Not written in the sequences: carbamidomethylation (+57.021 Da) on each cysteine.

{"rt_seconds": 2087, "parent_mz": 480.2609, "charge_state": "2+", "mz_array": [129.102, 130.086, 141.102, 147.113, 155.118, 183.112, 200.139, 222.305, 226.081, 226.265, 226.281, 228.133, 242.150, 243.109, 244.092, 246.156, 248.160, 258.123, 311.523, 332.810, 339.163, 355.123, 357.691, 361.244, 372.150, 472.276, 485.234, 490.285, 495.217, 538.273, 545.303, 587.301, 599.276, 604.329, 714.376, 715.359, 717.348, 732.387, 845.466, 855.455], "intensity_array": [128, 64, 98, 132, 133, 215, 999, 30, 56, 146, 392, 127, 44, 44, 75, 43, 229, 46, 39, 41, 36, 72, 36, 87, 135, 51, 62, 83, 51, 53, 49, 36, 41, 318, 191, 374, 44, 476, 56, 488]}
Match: NLQNEITK - 99%
Molecular formula: C40H70N12O15
Calculated monoisotopic mass: 958.5084 Da
Share of listed intensity explained: 67%
Source protein: Coatomer subunit alpha (CHLRE_13g565850v5, A0A2K3CZA0)
Position in protein: 440-447
Protein's organism: Chlamydomonas reinhardtii
Measured neutral mass: 958.507 Da
What each peak is: y(1)-H2O at 129.102, y(1)-NH3 at 130.086, y(1) at 147.113, a(2) at 200.139, int. NE-H2O at 226.081, b(2) at 228.133, int. LQ at 242.150, int. QN at 243.109, int. NE at 244.092, y(2) at 248.160, b(3)-NH3 at 339.163, y(6)-H2O^2+ at 357.691, y(3) at 361.244, int. QNE at 372.150, y(4)-H2O at 472.276, int. LQNE at 485.234, y(4) at 490.285, y(5)-NH3 at 587.301, b(5) at 599.276, y(5) at 604.329, y(6)-H2O at 714.376, y(6)-NH3 at 715.359, y(6) at 732.387, y(7) at 845.466

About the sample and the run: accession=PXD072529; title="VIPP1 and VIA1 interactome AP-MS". The study covers Synechocystis sp. PCC 6803 and Chlamydomonas reinhardtii. Recorded for this sample: extract: co-immunoprecipitation eluate, in-gel trypsin digest. Cleaved with trypsin. Fragmentation used: HCD.